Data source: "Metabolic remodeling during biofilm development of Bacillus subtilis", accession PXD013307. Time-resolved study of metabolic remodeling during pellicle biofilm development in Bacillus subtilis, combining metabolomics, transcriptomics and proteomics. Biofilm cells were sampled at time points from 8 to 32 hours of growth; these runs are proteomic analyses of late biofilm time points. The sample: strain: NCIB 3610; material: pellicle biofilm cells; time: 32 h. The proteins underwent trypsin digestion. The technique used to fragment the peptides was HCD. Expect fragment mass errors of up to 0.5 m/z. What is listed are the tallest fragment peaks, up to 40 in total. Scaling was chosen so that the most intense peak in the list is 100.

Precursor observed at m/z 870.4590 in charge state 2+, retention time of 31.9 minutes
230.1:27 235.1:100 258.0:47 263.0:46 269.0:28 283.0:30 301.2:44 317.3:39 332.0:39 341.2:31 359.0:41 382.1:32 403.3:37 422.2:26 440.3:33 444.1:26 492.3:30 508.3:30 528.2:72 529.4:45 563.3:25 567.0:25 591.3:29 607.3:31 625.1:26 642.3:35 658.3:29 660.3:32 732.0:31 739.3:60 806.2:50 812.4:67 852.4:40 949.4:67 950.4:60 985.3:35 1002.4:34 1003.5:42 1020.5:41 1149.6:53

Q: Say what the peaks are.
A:
* 317.3 = y_3
* 528.2 = y_5
* 642.3 = y_6
* 812.4 = y_8
* 949.4 = y_9
* 1020.5 = y_10
* 1149.6 = y_11
* 660.3 = y_13 2+
* 739.3 = y_15 2+
* 263.0 = b_2
* 591.3 = b_6
* 985.3 = b_10
* 625.1 = y_6-NH3
* 332.0 = b_3-H2O
* 235.1 = a_2
* 563.3 = a_6

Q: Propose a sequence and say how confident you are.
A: VYSAGIEAHGLNPNAVK
Confidence in the match: high
Also possible: n/a

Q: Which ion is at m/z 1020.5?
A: m/z 1020.5 is labelled y_10, which refers to the last 10 residues (AHGLNPNAVK), charge 1+.